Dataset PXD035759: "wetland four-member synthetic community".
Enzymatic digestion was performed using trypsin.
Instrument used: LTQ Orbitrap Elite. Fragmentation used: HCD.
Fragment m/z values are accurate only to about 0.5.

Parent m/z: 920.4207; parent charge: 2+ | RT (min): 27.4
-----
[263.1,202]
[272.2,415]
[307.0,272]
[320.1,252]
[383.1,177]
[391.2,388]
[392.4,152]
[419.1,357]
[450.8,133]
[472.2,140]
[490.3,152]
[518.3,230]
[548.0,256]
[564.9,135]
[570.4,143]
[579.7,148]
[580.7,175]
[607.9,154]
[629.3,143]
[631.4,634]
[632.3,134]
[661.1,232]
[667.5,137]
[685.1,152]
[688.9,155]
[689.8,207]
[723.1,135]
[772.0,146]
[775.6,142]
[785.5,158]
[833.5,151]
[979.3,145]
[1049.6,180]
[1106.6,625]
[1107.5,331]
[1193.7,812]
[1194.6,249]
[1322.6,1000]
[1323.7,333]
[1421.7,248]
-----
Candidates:
1. VGDFVESGESSDIRTGNA - 0.99
Molecular formula: C75H118N22O32
Calculated mass: 1838.8282 Da
Mass error: -0.8 ppm
Explained intensity: 62%
Bond coverage: 8 of 17
Protein's organism: Ruminiclostridium cellulolyticum
Residues the ladder does not order: V1-D3, E9-S10, S11-D12, I13-A18
Fragment annotation:
-----
[263.1,202] [unassigned]
[272.2,415] [b3]
[307.0,272] [unassigned]
[320.1,252] [unassigned]
[383.1,177] [unassigned]
[391.2,388] [a4]
[392.4,152] [unassigned]
[419.1,357] [b4]
[450.8,133] [unassigned]
[472.2,140] [unassigned]
[490.3,152] [a5]
[518.3,230] [y5 or b5]
[548.0,256] [unassigned]
[564.9,135] [unassigned]
[570.4,143] [unassigned]
[579.7,148] [unassigned]
[580.7,175] [unassigned]
[607.9,154] [unassigned]
[629.3,143] [b6-H2O]
[631.4,634] [y6]
[632.3,134] [y6 13C]
[661.1,232] [unassigned]
[667.5,137] [unassigned]
[685.1,152] [unassigned]
[688.9,155] [unassigned]
[689.8,207] [unassigned]
[723.1,135] [unassigned]
[772.0,146] [unassigned]
[775.6,142] [unassigned]
[785.5,158] [unassigned]
[833.5,151] [y8]
[979.3,145] [unassigned]
[1049.6,180] [y10]
[1106.6,625] [y11]
[1107.5,331] [y11 13C]
[1193.7,812] [y12]
[1194.6,249] [y12 13C]
[1322.6,1000] [y13]
[1323.7,333] [y13 13C]
[1421.7,248] [y14]
-----